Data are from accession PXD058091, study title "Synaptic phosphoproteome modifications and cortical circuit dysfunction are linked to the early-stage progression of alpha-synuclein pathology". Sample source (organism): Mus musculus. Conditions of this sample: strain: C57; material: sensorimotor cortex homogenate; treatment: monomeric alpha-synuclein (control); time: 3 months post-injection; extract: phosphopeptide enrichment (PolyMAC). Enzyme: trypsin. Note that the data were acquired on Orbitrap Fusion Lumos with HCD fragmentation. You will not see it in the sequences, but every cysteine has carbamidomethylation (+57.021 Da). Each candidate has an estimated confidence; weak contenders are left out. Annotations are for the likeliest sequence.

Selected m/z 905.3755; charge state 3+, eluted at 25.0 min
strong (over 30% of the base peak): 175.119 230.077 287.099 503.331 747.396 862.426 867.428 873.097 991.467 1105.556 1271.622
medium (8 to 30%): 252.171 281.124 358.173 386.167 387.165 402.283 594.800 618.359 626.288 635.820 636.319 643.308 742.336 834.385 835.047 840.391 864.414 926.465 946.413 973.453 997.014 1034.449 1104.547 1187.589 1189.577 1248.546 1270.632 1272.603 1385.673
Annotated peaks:
| m/z | ion |
|---|---|
| 175.12 | y1 |
| 402.28 | y3 |
| 503.33 | y4 |
| 252.17 | y4++ |
| 618.36 | y5 |
| 747.40 | y6 |
| 862.43 | y7 |
| 991.47 | y8 |
| 1104.55 | y9 |
| 230.08 | b2 |
| 287.10 | b3 |
| 386.17 | b4 |
| 643.31 | b6 |
| 946.41 | b9 |
| 973.45 | y8-H2O |
| 1187.59 | y10-H3PO4 |
| 358.17 | a4 |
| 1105.56 | y9 13C |
Top candidate: NDGVKESSES[+79.9663]TNTT[+79.9663]IEDEDTKVR [30%]; NDGVKESSEST[+79.9663]NTT[+79.9663]IEDEDTKVR [20%]; NDGVKESSESTNT[+79.9663]T[+79.9663]IEDEDTKVR [10%]; NDGVKESSES[+79.9663]TNT[+79.9663]TIEDEDTKVR [10%]; something unlisted [30%]
Observed mass: 2713.105 Da